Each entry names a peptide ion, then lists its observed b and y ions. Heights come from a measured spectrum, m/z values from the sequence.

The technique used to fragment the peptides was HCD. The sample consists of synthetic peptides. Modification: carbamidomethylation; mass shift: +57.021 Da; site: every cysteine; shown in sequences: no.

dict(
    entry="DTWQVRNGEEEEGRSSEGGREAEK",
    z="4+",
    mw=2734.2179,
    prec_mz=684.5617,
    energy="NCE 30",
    msms={147.113: (13, "y1"), 217.082: (20, "b2"), 373.693: (10, "y7^2"), 403.161: (4, "b3"), 421.541: (4, "y12^3"), 464.555: (5, "y13^3"), 476.235: (1, "y4"), 479.230: (2, "b8^2"), 507.569: (4, "y14^3"), 531.220: (5, "b4"), 550.584: (4, "y15^3"), 612.605: (3, "y17^3"), 630.288: (3, "b5"), 631.808: (15, "y12^2"), 696.329: (14, "y13^2"), 702.653: (28, "y19^3"), 735.676: (70, "y20^3"), 746.379: (5, "y7"), 760.850: (16, "y14^2"), 778.362: (93, "y21^3"), 820.697: (3, "b22^3"), 825.372: (25, "y15^2"), 840.388: (100, "y22^3"), 863.711: (17, "b23^3"), 889.893: (3, "y16^2"), 918.404: (4, "y17^2"), 975.425: (4, "y18^2"), 995.430: (3, "b17^2"), 1086.496: (2, "b9")}
)

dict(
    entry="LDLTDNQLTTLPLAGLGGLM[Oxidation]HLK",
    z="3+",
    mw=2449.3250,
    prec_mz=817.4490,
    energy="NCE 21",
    msms={229.118: (10, "b2"), 342.202: (20, "b3"), 443.250: (20, "b4"), 611.852: (20, "y12^2"), 718.918: (20, "y14^2"), 769.442: (60, "y15^2"), 771.418: (20, "y7"), 800.378: (10, "b7"), 825.984: (70, "y16^2"), 890.013: (30, "y17^2"), 941.524: (10, "y9"), 947.035: (50, "y18^2"), 1004.548: (80, "y19^2"), 1055.072: (100, "y20^2"), 1111.614: (20, "y21^2"), 1169.128: (10, "y22^2"), 1222.698: (20, "y12")}
)

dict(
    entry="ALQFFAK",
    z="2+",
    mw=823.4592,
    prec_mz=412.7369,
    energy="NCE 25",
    msms={147.113: (8, "y1"), 185.128: (33, "b2"), 218.150: (13, "y2"), 313.187: (5, "b3"), 320.676: (4, "y5^2"), 365.218: (15, "y3"), 377.218: (11, "y6^2"), 512.287: (41, "y4"), 640.345: (100, "y5"), 753.429: (10, "y6")}
)

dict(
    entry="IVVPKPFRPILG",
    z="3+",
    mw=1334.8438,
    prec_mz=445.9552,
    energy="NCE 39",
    msms={189.123: (3, "y2"), 213.160: (13, "b2"), 399.260: (3, "y4"), 400.245: (4, "y7^2"), 464.292: (4, "y8^2"), 512.819: (1, "y9^2"), 555.361: (2, "y5"), 702.430: (5, "y6"), 799.482: (100, "y7"), 927.577: (9, "y8"), 1024.630: (19, "y9")}
)